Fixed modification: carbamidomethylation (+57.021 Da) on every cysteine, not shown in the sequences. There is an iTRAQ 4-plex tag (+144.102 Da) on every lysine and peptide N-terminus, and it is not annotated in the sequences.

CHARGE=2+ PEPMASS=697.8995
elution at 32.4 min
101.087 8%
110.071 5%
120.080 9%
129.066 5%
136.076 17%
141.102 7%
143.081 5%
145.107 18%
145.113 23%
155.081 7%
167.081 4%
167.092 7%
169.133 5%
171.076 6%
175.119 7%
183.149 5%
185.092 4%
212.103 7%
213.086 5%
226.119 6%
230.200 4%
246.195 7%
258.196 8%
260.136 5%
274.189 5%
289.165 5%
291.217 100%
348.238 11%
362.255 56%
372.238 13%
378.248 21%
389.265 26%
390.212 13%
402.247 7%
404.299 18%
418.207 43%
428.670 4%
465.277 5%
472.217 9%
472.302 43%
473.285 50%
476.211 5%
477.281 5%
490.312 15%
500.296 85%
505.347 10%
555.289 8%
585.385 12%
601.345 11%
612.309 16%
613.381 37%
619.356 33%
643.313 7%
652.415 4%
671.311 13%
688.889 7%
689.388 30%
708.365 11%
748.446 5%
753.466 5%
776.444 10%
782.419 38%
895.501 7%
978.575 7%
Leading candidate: INQLYEQAK [99%]
PTMs: only the fixed ones | Molecular formula: C57[13C]6H103N15[15N]2O18 | Protein match: Fermitin family homolog 2 (FERMT2, Q96AC1) | Measured neutral mass: 1393.784 Da | Order taken from the database: none
What each peak is: Y immonium = 136.076, a1 = 230.200, b1 = 258.196, y1-NH3 = 274.189, y1 = 291.217, y2 = 362.255, b2 = 372.238, a3 = 472.302, y3-NH3 = 473.285, y3 = 490.312, b3 = 500.296, a4 = 585.385, y4-H2O = 601.345, b4 = 613.381, y4 = 619.356, precursor-H2O^2 = 688.889, precursor-NH3^2 = 689.388, a5 = 748.446, b5 = 776.444, y5 = 782.419, y6 = 895.501

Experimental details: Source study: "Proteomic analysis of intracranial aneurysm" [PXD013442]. The sample originates from Homo sapiens. Conditions of this sample: material: brain vessel tissue; groups in itraq mix: control and three intracranial aneurysm subgroups (pooled). Digest: trypsin. MS/MS on LTQ Orbitrap, fragmentation by HCD.